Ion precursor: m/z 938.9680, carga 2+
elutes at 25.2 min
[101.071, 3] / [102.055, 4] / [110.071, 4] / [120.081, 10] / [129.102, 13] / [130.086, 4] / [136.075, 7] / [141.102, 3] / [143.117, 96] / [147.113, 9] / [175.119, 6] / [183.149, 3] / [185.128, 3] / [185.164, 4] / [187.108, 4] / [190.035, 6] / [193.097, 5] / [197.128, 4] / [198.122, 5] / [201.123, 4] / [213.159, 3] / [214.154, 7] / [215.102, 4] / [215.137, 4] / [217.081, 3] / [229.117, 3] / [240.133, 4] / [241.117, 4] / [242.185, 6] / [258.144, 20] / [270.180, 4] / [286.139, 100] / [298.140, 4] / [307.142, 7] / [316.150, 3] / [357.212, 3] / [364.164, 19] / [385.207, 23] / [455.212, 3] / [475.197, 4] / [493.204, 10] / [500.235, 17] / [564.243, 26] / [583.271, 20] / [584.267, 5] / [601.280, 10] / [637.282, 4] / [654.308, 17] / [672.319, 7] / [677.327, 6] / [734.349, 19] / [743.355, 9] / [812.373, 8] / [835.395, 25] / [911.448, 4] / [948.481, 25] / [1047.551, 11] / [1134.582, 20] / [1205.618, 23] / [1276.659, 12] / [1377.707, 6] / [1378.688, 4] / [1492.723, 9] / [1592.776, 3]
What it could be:
  [+57.0215]-LDVDTAASVITGIAEGC[+57.0215]K [70%]
Measured neutral mass: 1875.921 Da
Annotated peaks:
[101.071, 3] = n/a / [102.055, 4] = immonium E / [110.071, 4] = n/a / [120.081, 10] = n/a / [129.102, 13] = y1-H2O / [130.086, 4] = y1-NH3 / [136.075, 7] = n/a / [141.102, 3] = n/a / [143.117, 96] = a1 / [147.113, 9] = y1 / [175.119, 6] = n/a / [183.149, 3] = n/a / [185.128, 3] = internal IA / [185.164, 4] = internal VI-CO / [187.108, 4] = internal SV / [190.035, 6] = n/a / [193.097, 5] = n/a / [197.128, 4] = internal IT-H2O / [198.122, 5] = n/a / [201.123, 4] = n/a / [213.159, 3] = internal VI / [214.154, 7] = n/a / [215.102, 4] = internal DV / [215.137, 4] = internal IT / [217.081, 3] = internal DT / [229.117, 3] = n/a / [240.133, 4] = n/a / [241.117, 4] = n/a / [242.185, 6] = n/a / [258.144, 20] = a2 / [270.180, 4] = n/a / [286.139, 100] = b2 / [298.140, 4] = internal VDT-H2O / [307.142, 7] = y2 / [316.150, 3] = internal VDT / [357.212, 3] = a3 / [364.164, 19] = y3 / [385.207, 23] = b3 / [455.212, 3] = n/a / [475.197, 4] = y4-H2O / [493.204, 10] = y4 / [500.235, 17] = b4 / [564.243, 26] = y5 / [583.271, 20] = b5-H2O / [584.267, 5] = n/a / [601.280, 10] = b5 / [637.282, 4] = n/a / [654.308, 17] = b6-H2O / [672.319, 7] = b6 / [677.327, 6] = y6 / [734.349, 19] = y7 / [743.355, 9] = b7 / [812.373, 8] = b8-H2O / [835.395, 25] = y8 / [911.448, 4] = b9-H2O / [948.481, 25] = y9 / [1047.551, 11] = y10 / [1134.582, 20] = y11 / [1205.618, 23] = y12 / [1276.659, 12] = y13 / [1377.707, 6] = y14 / [1378.688, 4] = n/a / [1492.723, 9] = y15 / [1592.776, 3] = n/a

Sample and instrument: Protease: trypsin. Instrument: Q Exactive HF; fragmentation: HCD.